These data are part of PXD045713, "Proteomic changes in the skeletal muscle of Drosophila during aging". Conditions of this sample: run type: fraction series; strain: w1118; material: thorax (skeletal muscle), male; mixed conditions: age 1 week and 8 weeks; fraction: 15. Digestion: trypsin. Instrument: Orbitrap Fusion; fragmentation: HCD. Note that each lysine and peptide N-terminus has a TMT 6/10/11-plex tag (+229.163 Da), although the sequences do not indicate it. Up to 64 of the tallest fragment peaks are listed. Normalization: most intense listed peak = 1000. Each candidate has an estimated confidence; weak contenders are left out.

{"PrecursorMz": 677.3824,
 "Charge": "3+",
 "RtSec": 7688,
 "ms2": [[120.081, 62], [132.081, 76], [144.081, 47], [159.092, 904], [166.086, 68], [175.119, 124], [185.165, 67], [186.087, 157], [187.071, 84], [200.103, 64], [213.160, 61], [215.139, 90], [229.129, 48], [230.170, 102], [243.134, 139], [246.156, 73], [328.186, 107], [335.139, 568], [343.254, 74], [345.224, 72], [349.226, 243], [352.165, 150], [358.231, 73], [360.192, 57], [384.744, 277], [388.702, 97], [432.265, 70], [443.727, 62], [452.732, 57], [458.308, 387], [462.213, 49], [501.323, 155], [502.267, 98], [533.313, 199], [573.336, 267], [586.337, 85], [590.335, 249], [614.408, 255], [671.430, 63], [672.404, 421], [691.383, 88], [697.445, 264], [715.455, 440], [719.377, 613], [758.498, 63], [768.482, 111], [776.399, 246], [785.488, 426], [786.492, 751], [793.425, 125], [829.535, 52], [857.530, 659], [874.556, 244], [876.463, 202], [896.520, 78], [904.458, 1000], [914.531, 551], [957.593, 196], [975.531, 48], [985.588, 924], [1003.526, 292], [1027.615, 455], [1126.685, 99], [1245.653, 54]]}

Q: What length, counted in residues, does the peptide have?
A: Peptide length = 17 residues.

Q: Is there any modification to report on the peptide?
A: No, there is none to report.

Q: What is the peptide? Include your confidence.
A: {"TTTGEGQVLEIVDLVAR": "99%"}

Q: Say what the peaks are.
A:
904.46 b7
719.38 b5
914.53 y8
1027.62 y9
785.49 y7
672.40 y6
458.31 y4
1003.53 b8
573.34 y5
590.34 b4
776.40 b6
876.46 a7
533.31 b3
186.09 internal GQ
243.13 internal LE
175.12 y1
328.19 internal IVD
230.17 tag ion
1126.69 y10
215.14 internal LE-CO
691.38 a5
187.07 internal GE
896.52 y8-H2O
246.16 y2
345.22 y3
432.27 b2
185.17 internal VL-CO
213.16 internal VL
1245.65 b10
229.13 y2-NH3
975.53 a8

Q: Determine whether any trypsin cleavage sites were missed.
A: None present.

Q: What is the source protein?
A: Probable cytochrome P450 6a23 (Cyp6a23, Q9V771), residues 164 to 180.

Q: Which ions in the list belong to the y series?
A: y1, y2, y3, y4, y5, y6, y7, y8, y9 and y10.